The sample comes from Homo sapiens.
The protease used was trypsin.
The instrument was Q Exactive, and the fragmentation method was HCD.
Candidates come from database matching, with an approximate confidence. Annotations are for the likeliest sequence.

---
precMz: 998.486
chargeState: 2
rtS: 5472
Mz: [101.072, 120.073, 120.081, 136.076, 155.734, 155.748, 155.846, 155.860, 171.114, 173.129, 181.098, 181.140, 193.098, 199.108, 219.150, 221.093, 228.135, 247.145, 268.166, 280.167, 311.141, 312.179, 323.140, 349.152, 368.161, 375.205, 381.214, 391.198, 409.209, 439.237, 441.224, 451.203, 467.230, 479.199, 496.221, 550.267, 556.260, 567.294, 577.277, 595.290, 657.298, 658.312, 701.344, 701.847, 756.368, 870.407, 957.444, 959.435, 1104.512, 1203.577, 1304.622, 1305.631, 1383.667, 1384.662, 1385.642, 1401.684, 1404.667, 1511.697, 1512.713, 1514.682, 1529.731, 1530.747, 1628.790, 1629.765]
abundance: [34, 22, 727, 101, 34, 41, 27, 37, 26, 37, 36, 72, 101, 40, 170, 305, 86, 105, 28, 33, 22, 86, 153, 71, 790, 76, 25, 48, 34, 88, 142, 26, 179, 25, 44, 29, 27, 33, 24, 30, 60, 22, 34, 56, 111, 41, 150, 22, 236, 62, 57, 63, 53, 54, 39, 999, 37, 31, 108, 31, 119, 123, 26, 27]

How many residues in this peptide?
Its length is 17 residues.

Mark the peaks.
181.140 y1 +R(+6)
312.179 y2 +M
441.224 y3 +E
657.298 y5 +TD
756.368 y6 +V
870.407 y7 +N
957.444 y8 +S
1104.512 y9 +F
1203.577 y10 +V
1304.622 y11 +T
1401.684 y12 +P
701.344 y12^2
1529.731 y13 +Q
221.093 b2 +GY
368.161 b3 +F
467.230 b4 +V
595.290 b5 +Q
1383.667 y12-H2O
1384.662 y12-NH3
1512.713 y13-NH3
577.277 b5-H2O
193.098 a2
439.237 a4
567.294 a5
171.114 int. PT-CO
181.098 int. PT-H2O
199.108 int. PT
219.150 int. FV-CO
228.135 int. VQ
247.145 int. FV
311.141 int. YF
349.152 int. FSN
375.205 int. FVQ
101.072 Imm-Q
120.081 Imm-F
136.076 Imm-Y
701.847 y12^2 iso1
1305.631 y11 iso1
1530.747 y13 iso1

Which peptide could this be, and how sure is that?
GYFVQPTVFSNVTDEMR(+6)
Match probability: 0.99

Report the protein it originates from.
Aldehyde dehydrogenase 1A1 (ALDH1A1, P00352), residues 379 to 395.

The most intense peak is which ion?
The ion observed at m/z 1401.684 is y12. It represents the last 12 residues (PTVFSNVTDEMR), charge 1+.

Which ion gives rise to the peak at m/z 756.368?
The m/z 756.368 peak is y6, meaning the last 6 residues (VTDEMR), charge 1+.

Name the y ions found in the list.
y1, y2, y3, y5, y6, y7, y8, y9, y10, y11, y12 and y13.